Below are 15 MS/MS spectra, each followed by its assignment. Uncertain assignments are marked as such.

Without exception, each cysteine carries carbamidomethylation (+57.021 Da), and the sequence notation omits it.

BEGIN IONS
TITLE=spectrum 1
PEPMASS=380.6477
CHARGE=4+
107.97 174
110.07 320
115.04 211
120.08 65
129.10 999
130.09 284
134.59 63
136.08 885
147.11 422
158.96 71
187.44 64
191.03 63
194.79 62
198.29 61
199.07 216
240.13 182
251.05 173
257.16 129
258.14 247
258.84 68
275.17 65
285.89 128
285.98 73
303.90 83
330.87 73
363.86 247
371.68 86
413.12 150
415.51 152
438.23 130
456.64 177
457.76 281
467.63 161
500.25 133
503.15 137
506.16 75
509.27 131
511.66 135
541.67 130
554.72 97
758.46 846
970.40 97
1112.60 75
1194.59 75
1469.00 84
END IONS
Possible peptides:
  DCHDCDHAAYQK | 0.99
Chemical formula: C60H86N20O23S2 | Calculated monoisotopic mass: 1518.5616 Da | Explained intensity: 48% | Protein's organism: Flavobacterium johnsoniae
Marked peaks:
y1-H2O: 129.10
imm. Y: 136.08
y1: 147.11
imm. H: 110.07
y1-NH3: 130.09
y2-NH3: 258.14
y10³⁺: 415.51
b3: 413.12
y4: 509.27
y3: 438.23
b9²⁺: 541.67
y2-H2O: 257.16
b8²⁺: 506.16
y2: 275.17

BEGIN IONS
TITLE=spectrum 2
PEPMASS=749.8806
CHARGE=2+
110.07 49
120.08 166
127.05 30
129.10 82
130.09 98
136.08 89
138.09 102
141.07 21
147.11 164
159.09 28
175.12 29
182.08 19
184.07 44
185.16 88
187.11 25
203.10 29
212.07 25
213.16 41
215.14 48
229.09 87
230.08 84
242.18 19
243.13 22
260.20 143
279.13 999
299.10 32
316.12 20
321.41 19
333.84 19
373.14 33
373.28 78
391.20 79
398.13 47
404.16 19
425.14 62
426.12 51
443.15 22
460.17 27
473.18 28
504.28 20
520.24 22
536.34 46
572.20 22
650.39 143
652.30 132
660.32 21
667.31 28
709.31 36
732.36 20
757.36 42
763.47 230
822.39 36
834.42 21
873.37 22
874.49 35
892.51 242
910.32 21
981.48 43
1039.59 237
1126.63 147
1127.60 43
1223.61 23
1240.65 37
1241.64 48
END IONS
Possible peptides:
  GSNNSFEINYIIK | 0.99
Chemical formula: C67H103N17O22 | Calculated monoisotopic mass: 1497.7464 Da | Explained intensity: 49% | Protein's organism: Flavobacterium johnsoniae
Marked peaks:
y7: 892.51
y8: 1039.59
y6: 763.47
imm. F: 120.08
y1: 147.11
y9: 1126.63
y5: 650.39
y2: 260.20
y1-NH3: 130.09
imm. Y: 136.08
int(NN): 229.09
y1-H2O: 129.10
int(INY): 391.20
y3: 373.28
int(EI-CO): 215.14
y4: 536.34
y10: 1240.65
y7-H2O: 874.49
b4: 373.14
b2-H2O: 127.05
b5: 460.17
y10-NH3: 1223.61
int(EINY): 520.24
int(EI): 243.13
b5-NH3: 443.15
int(INYI): 504.28

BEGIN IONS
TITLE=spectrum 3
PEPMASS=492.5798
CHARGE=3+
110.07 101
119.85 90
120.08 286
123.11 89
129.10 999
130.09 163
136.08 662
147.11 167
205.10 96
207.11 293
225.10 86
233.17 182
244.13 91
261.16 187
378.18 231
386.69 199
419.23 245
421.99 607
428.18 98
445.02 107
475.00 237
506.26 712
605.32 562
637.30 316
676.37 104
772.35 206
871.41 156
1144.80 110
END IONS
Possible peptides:
  GVSHQQYAVSSANK | 0.99
Chemical formula: C62H98N20O22 | Calculated monoisotopic mass: 1474.7165 Da | Explained intensity: 62%
Marked peaks:
a2: 129.10
y5: 506.26
imm. Y: 136.08
y6: 605.32
b6: 637.30
y4: 419.23
y2: 261.16
y1: 147.11
y1-NH3: 130.09
b8: 871.41
y7: 676.37
imm. H: 110.07
b3: 244.13
int(SH): 225.10

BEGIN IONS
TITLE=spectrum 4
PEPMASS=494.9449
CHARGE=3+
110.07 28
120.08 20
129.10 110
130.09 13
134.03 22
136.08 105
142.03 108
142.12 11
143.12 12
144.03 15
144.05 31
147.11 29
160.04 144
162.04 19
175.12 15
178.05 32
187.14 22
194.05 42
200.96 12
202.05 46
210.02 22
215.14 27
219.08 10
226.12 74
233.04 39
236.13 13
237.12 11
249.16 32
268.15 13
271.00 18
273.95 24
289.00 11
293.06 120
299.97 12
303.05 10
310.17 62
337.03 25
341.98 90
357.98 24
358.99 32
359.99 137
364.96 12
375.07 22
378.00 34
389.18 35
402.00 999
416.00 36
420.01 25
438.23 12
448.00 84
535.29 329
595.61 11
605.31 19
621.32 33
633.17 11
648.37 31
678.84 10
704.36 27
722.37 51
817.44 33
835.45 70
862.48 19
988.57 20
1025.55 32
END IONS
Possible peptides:
  ITDKYTIIPQYK | 0.99
Chemical formula: C70H111N15O20 | Calculated monoisotopic mass: 1481.8130 Da | Explained intensity: 29%
Marked peaks:
y4: 535.29
y1-H2O: 129.10
imm. Y: 136.08
b7: 835.45
y2: 310.17
b6: 722.37
int(PQY): 389.18
b5: 621.32
b7-H2O: 817.44
y8: 1025.55
y5: 648.37
y1: 147.11
b6-H2O: 704.36
b2: 215.14
a2: 187.14
y4²⁺: 268.15
y1-NH3: 130.09
y3: 438.23

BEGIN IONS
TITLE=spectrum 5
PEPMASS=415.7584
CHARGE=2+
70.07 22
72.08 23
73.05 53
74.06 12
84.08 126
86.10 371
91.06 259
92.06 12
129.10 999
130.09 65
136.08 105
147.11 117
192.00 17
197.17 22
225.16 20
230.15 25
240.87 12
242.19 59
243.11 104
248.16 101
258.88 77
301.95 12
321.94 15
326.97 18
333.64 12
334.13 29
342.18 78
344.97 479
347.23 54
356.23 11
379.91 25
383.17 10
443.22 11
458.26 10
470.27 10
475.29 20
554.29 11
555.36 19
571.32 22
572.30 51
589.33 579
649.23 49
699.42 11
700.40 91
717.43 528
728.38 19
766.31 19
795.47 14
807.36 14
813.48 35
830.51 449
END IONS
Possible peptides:
  LKNQVTK | 0.90
Chemical formula: C36H67N11O11 | Calculated monoisotopic mass: 829.5022 Da | Explained intensity: 74%
Marked peaks:
y1-H2O: 129.10
y5: 589.33
y6: 717.43
p: 830.51
imm. L/I: 86.10
imm. K-NH3: 84.08
y1: 147.11
int(NQ): 243.11
y2: 248.16
y6-NH3: 700.40
int(NQV): 342.18
y1-NH3: 130.09
b2: 242.19
y3: 347.23
y5-NH3: 572.30
y2-H2O: 230.15
imm. V: 72.08
y5-H2O: 571.32
y4: 475.29
b2-NH3: 225.16
imm. T: 74.06
int(NQVT): 443.22
y6-H2O: 699.42
b3: 356.23
y4-NH3: 458.26
int(KNQV): 470.27

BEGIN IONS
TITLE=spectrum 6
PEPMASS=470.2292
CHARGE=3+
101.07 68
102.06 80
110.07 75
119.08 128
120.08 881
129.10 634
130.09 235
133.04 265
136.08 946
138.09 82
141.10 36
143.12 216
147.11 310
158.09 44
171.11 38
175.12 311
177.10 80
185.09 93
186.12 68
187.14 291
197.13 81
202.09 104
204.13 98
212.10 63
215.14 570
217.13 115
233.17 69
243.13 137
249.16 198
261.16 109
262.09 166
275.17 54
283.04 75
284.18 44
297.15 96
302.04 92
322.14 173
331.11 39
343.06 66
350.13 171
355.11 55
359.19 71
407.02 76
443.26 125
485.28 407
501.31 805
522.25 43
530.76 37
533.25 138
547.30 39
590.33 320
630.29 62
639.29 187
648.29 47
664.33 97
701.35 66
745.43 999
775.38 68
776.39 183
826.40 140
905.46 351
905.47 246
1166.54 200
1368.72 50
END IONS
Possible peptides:
  LETCCPFPTKR | 0.99
Chemical formula: C60H97N17O18S2 | Calculated monoisotopic mass: 1407.6639 Da | Explained intensity: 40%
Marked peaks:
y6: 745.43
imm. F: 120.08
y4: 501.31
a2: 215.14
y1: 175.12
imm. C(cam): 133.04
y7: 905.47
y9: 1166.54
y10-H2O²⁺: 639.29
y8²⁺: 533.25
b2: 243.13
imm. E: 102.06
y10²⁺: 648.29
y1-NH3: 158.09

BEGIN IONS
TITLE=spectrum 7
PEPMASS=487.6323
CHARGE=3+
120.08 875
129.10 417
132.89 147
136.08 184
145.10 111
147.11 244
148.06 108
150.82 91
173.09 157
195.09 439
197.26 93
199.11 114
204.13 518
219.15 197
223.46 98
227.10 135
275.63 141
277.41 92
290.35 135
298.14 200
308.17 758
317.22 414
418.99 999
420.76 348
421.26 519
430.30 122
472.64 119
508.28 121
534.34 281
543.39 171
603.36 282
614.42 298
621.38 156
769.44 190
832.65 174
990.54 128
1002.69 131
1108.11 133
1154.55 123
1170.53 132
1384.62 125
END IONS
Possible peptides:
  GHIIISPEALILGK | 0.99
Chemical formula: C68H117N17O18 | Calculated monoisotopic mass: 1459.8762 Da | Explained intensity: 53% | Protein's organism: Flavobacterium johnsoniae
Marked peaks:
b3: 308.17
b4: 421.26
y2: 204.13
b2: 195.09
y1-H2O: 129.10
y3: 317.22
y8²⁺: 420.76
y6: 614.42
b6-H2O: 603.36
b5: 534.34
y1: 147.11
int(PEA): 298.14
y5: 543.39
b6: 621.38
int(PE): 227.10
y4: 430.30
int(PE-CO): 199.11

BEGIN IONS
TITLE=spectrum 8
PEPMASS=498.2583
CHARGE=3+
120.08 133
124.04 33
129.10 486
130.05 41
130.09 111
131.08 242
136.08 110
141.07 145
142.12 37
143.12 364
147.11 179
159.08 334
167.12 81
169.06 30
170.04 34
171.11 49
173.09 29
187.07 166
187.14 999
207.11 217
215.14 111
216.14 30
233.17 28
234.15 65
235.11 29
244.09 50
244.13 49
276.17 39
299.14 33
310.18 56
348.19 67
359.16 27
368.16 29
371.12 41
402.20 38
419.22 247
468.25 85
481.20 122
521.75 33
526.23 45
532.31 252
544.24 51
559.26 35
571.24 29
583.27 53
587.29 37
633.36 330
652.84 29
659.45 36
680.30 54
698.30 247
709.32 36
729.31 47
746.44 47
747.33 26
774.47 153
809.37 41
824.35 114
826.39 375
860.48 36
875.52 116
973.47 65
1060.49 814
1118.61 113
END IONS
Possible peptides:
  SASGTGTANLTIANSK | 0.99
Chemical formula: C60H105N19O25 | Calculated monoisotopic mass: 1491.7529 Da | Explained intensity: 33% | Protein's organism: Flavobacterium johnsoniae
Marked peaks:
y1-H2O: 129.10
b2: 159.08
y6: 633.36
y5: 532.31
y4: 419.22
a2: 131.08
y1: 147.11
b2-H2O: 141.07
y1-NH3: 130.09
y3: 348.19
y2: 234.15
b7-H2O: 544.24
y7: 746.44
b9-H2O: 729.31
y4-NH3: 402.20
y8: 860.48
y2-H2O: 216.14
b9: 747.33

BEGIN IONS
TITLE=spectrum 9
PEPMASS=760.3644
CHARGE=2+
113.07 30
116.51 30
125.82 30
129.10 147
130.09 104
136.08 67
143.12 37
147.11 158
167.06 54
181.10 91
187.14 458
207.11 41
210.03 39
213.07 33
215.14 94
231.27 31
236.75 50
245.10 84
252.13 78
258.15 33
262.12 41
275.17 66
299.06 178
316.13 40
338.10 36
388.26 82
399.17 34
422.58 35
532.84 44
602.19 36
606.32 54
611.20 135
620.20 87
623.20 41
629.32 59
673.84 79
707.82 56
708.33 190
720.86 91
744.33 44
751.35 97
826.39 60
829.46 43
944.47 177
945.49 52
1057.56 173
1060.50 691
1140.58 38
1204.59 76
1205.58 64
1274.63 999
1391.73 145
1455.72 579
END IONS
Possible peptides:
  M[+15.9949]PAM[+15.9949]LDAQNQLQK | 0.99
Chemical formula: C62H106N18O22S2 | Calculated monoisotopic mass: 1518.7170 Da | Explained intensity: 24%
Marked peaks:
y8: 944.47
y9: 1057.56
y1: 147.11
y1-H2O: 129.10
y1-NH3: 130.09
p-H2O²⁺: 751.35
b2-CH4SO: 181.10
b2: 245.10
y3: 388.26
b3-CH4SO: 252.13
y10: 1204.59
y2: 275.17
y11-H2O²⁺: 629.32
y7: 829.46
b3: 316.13
b4-CH4SO: 399.17
y2-NH3: 258.15

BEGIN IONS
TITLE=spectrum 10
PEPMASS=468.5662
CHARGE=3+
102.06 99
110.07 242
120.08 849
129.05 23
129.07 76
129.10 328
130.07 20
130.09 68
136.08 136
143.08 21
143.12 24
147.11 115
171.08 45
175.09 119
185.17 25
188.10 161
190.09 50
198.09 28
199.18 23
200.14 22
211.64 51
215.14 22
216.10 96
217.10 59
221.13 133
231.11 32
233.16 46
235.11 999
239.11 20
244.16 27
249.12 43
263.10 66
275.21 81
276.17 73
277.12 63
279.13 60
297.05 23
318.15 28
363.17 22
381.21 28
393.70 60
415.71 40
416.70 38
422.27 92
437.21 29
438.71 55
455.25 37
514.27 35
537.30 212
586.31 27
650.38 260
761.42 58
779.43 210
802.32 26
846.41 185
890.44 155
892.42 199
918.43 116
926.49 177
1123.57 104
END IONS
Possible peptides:
  DFNTFEIDFKK | 0.99
Chemical formula: C66H94N14O20 | Calculated monoisotopic mass: 1402.6769 Da | Explained intensity: 68% | Protein's organism: Flavobacterium johnsoniae
Marked peaks:
a2: 235.11
imm. F: 120.08
y1-H2O: 129.10
y5: 650.38
y4: 537.30
y6: 779.43
y7: 926.49
int(NT-CO): 188.10
int(TF-CO): 221.13
y1: 147.11
y9-H2O: 1123.57
imm. E: 102.06
int(NT): 216.10
y3: 422.27
y2: 275.21
int(FK): 276.17
y1-NH3: 130.09
b2: 263.10
int(FE): 277.12
y6-H2O: 761.42
y3²⁺: 211.64
int(TF): 249.12
y8²⁺: 514.27
int(TF-H2O): 231.11
y6-H2O²⁺: 381.21
int(NT-H2O): 198.09

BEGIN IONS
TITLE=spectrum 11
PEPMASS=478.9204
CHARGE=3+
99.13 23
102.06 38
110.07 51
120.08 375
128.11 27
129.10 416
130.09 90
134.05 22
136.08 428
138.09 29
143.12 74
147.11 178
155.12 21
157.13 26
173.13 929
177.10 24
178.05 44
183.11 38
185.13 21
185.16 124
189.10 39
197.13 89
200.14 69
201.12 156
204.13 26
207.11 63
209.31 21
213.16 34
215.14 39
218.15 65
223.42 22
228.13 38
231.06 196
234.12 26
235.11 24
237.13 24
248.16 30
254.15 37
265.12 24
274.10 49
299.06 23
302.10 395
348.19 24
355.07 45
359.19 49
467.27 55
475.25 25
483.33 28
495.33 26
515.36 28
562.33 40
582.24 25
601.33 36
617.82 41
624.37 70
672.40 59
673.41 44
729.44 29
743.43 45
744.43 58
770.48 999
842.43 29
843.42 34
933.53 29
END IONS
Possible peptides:
  SLDDAYPGVKLEK | 0.90
Chemical formula: C64H103N15O22 | Calculated monoisotopic mass: 1433.7402 Da | Explained intensity: 67% | Protein's organism: Flavobacterium johnsoniae
Marked peaks:
y7: 770.48
a2: 173.13
imm. Y: 136.08
y1-H2O: 129.10
int(DDA): 302.10
int(DD): 231.06
y1: 147.11
b2: 201.12
y1-NH3: 130.09
int(PGVKLE): 624.37
int(AY-CO): 207.11
y8²⁺: 467.27
y11²⁺: 617.82
imm. E: 102.06
b2-H2O: 183.11
int(PGV): 254.15
y8: 933.53
int(PGVKL): 495.33
int(AY): 235.11

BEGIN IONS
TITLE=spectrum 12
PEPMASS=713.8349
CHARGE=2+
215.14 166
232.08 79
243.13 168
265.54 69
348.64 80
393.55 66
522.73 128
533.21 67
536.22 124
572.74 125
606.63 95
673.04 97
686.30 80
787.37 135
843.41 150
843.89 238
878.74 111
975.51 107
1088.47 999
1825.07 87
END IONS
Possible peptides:
  IEYIEKDSNCR | 0.60
Marked peaks:
b2: 243.13
a2: 215.14
y4: 536.22

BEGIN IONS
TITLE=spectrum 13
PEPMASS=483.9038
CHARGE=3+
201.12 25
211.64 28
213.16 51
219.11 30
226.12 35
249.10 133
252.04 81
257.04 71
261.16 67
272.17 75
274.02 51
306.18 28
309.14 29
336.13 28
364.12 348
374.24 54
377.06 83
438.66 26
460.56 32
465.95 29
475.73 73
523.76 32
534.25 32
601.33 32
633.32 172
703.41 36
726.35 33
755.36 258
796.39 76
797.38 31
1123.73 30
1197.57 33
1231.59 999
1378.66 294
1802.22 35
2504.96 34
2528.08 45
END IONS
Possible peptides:
  AFGQNAKEDDLNK | 0.90
Chemical formula: C61H96N18O23 | Calculated monoisotopic mass: 1448.6896 Da | Explained intensity: 42% | Protein's organism: Flavobacterium johnsoniae
Marked peaks:
y11: 1231.59
y12: 1378.66
y2: 261.16
y3: 374.24
y9²⁺: 523.76
b2: 219.11

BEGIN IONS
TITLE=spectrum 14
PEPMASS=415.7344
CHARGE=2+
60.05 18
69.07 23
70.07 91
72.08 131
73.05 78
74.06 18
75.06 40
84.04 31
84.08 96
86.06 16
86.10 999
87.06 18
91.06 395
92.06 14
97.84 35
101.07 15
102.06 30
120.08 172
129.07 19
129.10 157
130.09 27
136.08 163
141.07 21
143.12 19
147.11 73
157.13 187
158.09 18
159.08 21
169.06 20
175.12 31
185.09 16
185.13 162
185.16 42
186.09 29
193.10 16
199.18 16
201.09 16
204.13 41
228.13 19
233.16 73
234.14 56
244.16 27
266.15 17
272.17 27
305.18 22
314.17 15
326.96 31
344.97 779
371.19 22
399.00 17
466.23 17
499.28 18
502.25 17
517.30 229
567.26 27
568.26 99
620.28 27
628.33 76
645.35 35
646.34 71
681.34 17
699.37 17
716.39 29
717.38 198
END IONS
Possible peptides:
  IAEPSVSK | 0.99
Chemical formula: C36H63N9O13 | Calculated monoisotopic mass: 829.4545 Da | Explained intensity: 52% | Protein's organism: Flavobacterium johnsoniae
Marked peaks:
imm. L/I: 86.10
y5: 517.30
y7: 717.38
a2: 157.13
b2: 185.13
y1-H2O: 129.10
imm. V: 72.08
imm. K-NH3: 84.08
imm. P: 70.07
y6-H2O: 628.33
y1: 147.11
y6: 646.34
y2: 234.14
imm. E-H2O: 84.04
imm. E: 102.06
y1-NH3: 130.09
int(PSVS): 371.19
y5-H2O: 499.28
imm. S: 60.05
y7-H2O: 699.37
int(AE): 201.09
int(PS): 185.09
b3: 314.17

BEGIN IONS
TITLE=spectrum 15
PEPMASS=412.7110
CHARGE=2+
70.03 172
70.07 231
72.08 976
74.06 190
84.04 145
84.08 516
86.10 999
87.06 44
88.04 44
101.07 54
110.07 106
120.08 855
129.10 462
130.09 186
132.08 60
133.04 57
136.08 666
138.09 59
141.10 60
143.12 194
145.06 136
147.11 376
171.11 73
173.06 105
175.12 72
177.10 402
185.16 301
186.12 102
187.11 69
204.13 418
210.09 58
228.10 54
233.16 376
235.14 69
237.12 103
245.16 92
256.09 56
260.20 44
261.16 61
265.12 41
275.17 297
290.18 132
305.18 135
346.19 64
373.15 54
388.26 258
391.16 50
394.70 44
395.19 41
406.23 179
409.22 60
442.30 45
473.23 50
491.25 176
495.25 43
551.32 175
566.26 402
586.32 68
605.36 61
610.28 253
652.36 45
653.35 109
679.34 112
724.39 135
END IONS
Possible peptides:
  DGTYLAGK | 0.99
Chemical formula: C36H57N9O13 | Calculated monoisotopic mass: 823.4076 Da | Explained intensity: 43%
Marked peaks:
imm. L/I: 86.10
imm. Y: 136.08
imm. K-NH3: 84.08
y1-H2O: 129.10
y2: 204.13
y1: 147.11
y3: 275.17
y4: 388.26
imm. T: 74.06
y1-NH3: 130.09
y5: 551.32
a2: 145.06
b2: 173.06
y2-H2O: 186.12
y2-NH3: 187.11
y7-H2O²⁺: 346.19
b3-H2O: 256.09
y6: 652.36
a1: 88.04

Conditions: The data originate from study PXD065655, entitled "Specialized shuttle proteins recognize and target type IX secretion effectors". The sample was prepared from Flavobacterium johnsoniae. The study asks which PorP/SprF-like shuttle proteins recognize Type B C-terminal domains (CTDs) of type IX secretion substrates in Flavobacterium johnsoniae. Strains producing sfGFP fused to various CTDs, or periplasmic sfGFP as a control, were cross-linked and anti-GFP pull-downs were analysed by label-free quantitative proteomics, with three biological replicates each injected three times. Proteins were digested with trypsin. Instrument used: Q Exactive Plus. Peaks come from MaxQuant's processed lists, in which most multiply charged fragments are given as 1+.